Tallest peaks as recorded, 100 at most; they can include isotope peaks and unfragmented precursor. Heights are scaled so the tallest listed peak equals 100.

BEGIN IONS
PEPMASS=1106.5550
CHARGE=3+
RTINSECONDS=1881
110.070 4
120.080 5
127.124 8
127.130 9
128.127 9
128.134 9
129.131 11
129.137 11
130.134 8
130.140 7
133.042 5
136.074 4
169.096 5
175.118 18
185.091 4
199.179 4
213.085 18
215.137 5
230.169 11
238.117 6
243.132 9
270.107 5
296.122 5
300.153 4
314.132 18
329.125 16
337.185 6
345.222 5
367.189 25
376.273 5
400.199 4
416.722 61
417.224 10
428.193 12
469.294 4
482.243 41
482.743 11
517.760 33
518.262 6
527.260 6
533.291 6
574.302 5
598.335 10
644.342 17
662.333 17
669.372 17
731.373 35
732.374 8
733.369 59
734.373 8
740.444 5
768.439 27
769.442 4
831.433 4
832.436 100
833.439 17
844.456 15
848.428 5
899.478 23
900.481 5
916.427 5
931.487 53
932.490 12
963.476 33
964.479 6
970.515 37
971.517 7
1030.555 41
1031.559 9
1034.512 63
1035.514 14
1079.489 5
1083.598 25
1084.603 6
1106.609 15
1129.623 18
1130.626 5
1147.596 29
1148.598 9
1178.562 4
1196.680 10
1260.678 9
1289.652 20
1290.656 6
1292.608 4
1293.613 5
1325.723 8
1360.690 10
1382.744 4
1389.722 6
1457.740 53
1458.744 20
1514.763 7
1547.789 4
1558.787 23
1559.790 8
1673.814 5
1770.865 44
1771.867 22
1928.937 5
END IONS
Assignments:
* 832.436 = b6
* 1034.512 = b8
* 733.369 = b5
* 1457.740 = y14
* 931.487 = y9
* 1770.865 = y17
* 1030.555 = y10
* 970.515 = b8-CH4SO
* 731.373 = y7
* 963.476 = b7
* 1147.596 = b9
* 768.439 = b6-CH4SO
* 1083.598 = b9-CH4SO
* 899.478 = b7-CH4SO
* 1558.787 = y15
* 1771.867 = y17 M+1
* 1458.744 = y14 M+1
* 1289.652 = y12
* 175.118 = y1
* 1129.623 = y11
* 213.085 = int. PD
* 314.132 = int. TPD
* 833.439 = b6 M+1
* 669.372 = b5-CH4SO
* 662.333 = b4
* 644.342 = y6
* 329.125 = int. PAC(cam)
* 844.456 = y8
* 1035.514 = b8 M+1
* 428.193 = int. PAC(cam)V
* 932.490 = y9 M+1
* 129.131 = reporter ion
* 129.137 = reporter ion
* 230.169 = intact tag
* 598.335 = b4-CH4SO
* 1196.680 = b10-CH4SO
* 1360.690 = y13
* 128.127 = reporter ion
* 1031.559 = y10 M+1
* 128.134 = reporter ion
* 127.130 = reporter ion
* 243.132 = int. LE
* 1148.598 = b9 M+1
* 1260.678 = b10
* 130.134 = reporter ion
* 1325.723 = b11-CH4SO
* 732.374 = y7 M+1
* 1559.790 = y15 M+1
* 127.124 = reporter ion
* 734.373 = b5 M+1
* 971.517 = b8-CH4SO M+1
* 130.140 = reporter ion
* 1389.722 = b11
* 964.479 = b7 M+1
* 527.260 = int. PAC(cam)VV
* 533.291 = b3
* 1290.656 = y12 M+1
* 1084.603 = b9-CH4SO M+1
* 215.137 = int. LE-CO
* 169.096 = int. PA
* 1928.937 = y19
* 345.222 = y3
* 1130.626 = y11 M+1
* 296.122 = int. TPD-H2O
* 900.481 = b7-CH4SO M+1
* 133.042 = imm(C(cam))
* 1673.814 = y16
* 1382.744 = b12-CH4SO
* 469.294 = b3-CH4SO
* 769.442 = b6-CH4SO M+1
* 1547.789 = b13
* 300.153 = int. VEA
* 185.091 = int. PD-CO
Plausible peptides:
1. (tmt)-M(ox)GVEAVMALLEGTPDTPAC(cam)VVSLSGNQAVR (99%)
Chemical formula: C137[13C]4H238N37[15N]O47S3
Order not fixed by the main ion series: M1-V3, G12-T13, G25-Q27, A28-V29

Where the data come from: Enzyme used for proteolysis: trypsin. Fragmentation | HCD.